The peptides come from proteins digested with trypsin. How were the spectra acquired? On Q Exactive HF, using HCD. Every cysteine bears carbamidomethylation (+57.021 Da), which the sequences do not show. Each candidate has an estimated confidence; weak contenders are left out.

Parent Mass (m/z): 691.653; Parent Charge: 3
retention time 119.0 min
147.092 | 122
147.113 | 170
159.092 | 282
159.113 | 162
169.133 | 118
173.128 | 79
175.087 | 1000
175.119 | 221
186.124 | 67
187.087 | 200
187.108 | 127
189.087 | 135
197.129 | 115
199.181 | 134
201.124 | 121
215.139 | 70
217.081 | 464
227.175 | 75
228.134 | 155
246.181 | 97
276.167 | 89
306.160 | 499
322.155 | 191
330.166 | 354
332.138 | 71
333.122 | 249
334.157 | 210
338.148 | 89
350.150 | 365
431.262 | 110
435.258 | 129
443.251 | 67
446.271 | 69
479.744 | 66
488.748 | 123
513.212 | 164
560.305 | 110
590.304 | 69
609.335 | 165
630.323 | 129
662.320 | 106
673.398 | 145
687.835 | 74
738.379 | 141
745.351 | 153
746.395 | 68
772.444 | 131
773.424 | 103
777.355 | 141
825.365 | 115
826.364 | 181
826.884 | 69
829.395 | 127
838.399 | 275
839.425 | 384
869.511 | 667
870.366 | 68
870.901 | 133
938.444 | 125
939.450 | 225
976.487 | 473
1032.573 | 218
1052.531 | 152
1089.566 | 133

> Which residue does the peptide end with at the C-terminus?
R, arginine.

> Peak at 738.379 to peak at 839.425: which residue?
The match is threonine (T): gap 101.046, residue mass 101.048.

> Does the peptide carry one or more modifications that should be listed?
Yes, oxidation on M8.

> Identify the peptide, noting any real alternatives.
1. FWSVDDSM[+15.9949]IHTEYSALR: 99%

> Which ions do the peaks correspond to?
y1: 175.119
y4: 446.271
y5: 609.335
y6: 738.379
y7: 839.425
y8: 976.487
y8²⁺: 488.748
y9: 1089.566
y11²⁺: 662.320
y13²⁺: 777.355
y14²⁺: 826.884
b2: 334.157
y8-H2O²⁺: 479.744
y11-CH4SO²⁺: 630.323
y13-CH4SO²⁺: 745.351
a2: 306.160
immonium W: 159.092